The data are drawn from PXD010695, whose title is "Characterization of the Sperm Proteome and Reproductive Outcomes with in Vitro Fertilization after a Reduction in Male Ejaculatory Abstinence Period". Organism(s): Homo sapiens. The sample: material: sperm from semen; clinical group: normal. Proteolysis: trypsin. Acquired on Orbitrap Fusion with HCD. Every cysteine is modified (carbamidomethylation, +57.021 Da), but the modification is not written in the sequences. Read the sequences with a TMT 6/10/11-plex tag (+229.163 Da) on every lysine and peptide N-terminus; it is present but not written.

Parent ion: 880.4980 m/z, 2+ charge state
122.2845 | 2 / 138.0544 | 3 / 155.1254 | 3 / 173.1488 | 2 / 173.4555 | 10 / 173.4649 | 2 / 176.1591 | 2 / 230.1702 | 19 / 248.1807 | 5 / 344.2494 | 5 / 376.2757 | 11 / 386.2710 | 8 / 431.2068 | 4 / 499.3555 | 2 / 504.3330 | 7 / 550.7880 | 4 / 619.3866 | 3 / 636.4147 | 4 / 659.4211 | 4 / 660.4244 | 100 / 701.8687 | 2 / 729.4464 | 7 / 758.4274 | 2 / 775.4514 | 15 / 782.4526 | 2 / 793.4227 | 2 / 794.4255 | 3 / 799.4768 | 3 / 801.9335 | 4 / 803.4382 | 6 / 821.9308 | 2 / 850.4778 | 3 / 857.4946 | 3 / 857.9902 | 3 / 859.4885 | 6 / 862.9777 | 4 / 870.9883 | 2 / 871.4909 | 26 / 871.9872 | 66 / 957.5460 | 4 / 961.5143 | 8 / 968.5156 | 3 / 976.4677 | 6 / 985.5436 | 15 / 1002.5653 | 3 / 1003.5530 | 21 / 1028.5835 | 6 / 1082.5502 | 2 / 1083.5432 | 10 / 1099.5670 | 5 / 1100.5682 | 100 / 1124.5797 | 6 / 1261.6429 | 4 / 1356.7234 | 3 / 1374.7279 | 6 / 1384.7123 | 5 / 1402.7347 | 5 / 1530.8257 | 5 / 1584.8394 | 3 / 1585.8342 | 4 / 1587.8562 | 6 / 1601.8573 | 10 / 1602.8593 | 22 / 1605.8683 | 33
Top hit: RLHYGEN(+0.98)GVQK, 99%
Modifications: deamidation on N7
Mass error: +1.8 ppm
Share of listed intensity explained: 67%
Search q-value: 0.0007
Source protein: Semenogelin-1 (SEMG1, P04279)
Protein's organism: Homo sapiens
Measured neutral mass: 1758.981 Da
Order not fixed by the main ion series: G5-E6, G8-V9
Fragment assignments: 230.1702: intact tag, 376.2757: y1, 386.2710: b1, 499.3555: b2, 504.3330: y2, 550.7880: b7++, 619.3866: b3-NH3, 636.4147: b3, 660.4244: y4, 758.4274: y5-NH3, 775.4514: y5, 782.4526: b4-NH3, 799.4768: b4, 871.4909: parent-H2O++, 871.9872: parent-NH3++, 957.5460: a6, 961.5143: y7, 968.5156: b6-NH3, 985.5436: b6, 1082.5502: b7-H2O, 1083.5432: b7-NH3, 1100.5682: b7, 1124.5797: y8, 1261.6429: y9, 1356.7234: y10-H2O, 1374.7279: y10, 1384.7123: b10